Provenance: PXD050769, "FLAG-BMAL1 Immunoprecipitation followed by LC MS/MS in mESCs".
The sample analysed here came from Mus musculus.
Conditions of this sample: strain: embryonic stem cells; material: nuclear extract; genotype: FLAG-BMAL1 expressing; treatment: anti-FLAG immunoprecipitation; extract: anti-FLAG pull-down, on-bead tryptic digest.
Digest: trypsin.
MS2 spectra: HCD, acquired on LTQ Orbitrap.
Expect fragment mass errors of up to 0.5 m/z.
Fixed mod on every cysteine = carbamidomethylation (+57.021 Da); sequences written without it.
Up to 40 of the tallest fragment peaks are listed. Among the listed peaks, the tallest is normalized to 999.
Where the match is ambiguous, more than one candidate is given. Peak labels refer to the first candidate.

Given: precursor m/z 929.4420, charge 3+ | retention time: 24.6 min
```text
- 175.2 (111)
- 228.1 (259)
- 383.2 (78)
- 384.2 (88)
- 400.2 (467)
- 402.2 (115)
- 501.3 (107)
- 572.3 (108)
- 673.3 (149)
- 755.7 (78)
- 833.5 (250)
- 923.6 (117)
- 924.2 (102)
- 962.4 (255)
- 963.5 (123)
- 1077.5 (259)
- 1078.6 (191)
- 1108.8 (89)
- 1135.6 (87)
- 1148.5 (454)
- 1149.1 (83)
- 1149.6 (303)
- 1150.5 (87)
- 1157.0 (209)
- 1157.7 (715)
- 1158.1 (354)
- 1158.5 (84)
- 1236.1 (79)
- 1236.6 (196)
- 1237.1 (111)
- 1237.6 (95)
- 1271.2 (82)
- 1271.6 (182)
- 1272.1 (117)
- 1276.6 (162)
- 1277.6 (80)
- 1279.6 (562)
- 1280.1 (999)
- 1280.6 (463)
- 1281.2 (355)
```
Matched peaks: 175.2 [y1 +R] | 400.2 [y3 +PQ] | 501.3 [y4 +T] | 572.3 [y5 +A] | 673.3 [y6 +T] | 833.5 [y7 +C] | 962.4 [y8 +E] | 1077.5 [y9 +D] | 1148.5 [y10 +A] | 1276.6 [y11 +Q] | 1157.7 [y21^2] | 1236.6 [y23^2 +GT] | 1280.1 [y24^2 +S] | 228.1 [b2 +VK] | 755.7 [b15^2] | 383.2 [y3-17] | 1271.2 [y24-18^2] | 923.6 [prec-18^3] | 963.5 [y8 isotope] | 1078.6 [y9 isotope] | 1277.6 [y11 isotope]
Ranking:
* VKSGTPPRPGSVTN[Deamidated]MQADECTATPQR, probability 0.65
* VKSGTPPRPGSVTNMQ[Deamidated]ADECTATPQR, probability 0.10
Too few site-determining ions to place the modification firmly.
Observed mass: 2785.304 Da